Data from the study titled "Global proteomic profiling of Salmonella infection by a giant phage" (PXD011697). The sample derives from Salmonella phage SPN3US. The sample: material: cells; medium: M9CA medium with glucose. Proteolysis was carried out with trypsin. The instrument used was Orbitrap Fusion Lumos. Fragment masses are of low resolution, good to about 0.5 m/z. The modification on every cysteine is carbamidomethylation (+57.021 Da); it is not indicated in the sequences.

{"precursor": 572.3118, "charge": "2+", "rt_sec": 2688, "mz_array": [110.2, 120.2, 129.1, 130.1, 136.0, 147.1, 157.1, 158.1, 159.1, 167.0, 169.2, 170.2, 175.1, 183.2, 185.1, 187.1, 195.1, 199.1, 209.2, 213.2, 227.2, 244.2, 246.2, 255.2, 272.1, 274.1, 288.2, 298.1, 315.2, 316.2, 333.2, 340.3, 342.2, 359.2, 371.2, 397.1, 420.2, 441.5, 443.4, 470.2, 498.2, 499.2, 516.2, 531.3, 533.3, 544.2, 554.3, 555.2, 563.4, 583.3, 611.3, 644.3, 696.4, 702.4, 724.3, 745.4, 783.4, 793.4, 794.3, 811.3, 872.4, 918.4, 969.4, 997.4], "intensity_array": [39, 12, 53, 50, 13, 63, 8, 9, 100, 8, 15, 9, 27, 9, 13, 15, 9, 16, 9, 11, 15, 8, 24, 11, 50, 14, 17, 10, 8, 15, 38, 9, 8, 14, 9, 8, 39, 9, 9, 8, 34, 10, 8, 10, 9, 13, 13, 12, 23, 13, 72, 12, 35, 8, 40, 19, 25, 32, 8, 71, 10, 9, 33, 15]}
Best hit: RDPELISWK
Confidence: secure
Modified residues: none; Molecular formula: C52H82N14O15; Theoretical neutral mass: 1142.6084 Da; Error: +0.6 ppm; Matched intensity: 56%; Cleavages seen: 6 of 8
Annotation: 159.1 Imm-W; 611.3 b5; 811.3 b7; 147.1 y1; 129.1 a1 or y1-H2O; 272.1 b2; 724.3 b6; 420.2 y3; 333.2 y2; 498.2 b4; 793.4 b7-H2O; 783.4 a7; 563.4 precursor-H2O++; 316.2 y2-NH3; 997.4 b8; 583.3 a5; 255.2 b2-NH3; 499.2 b4 isotope; 872.4 y7; 533.3 y4; 244.2 a2; 516.2 y4-NH3; 470.2 a4; 315.2 y2-H2O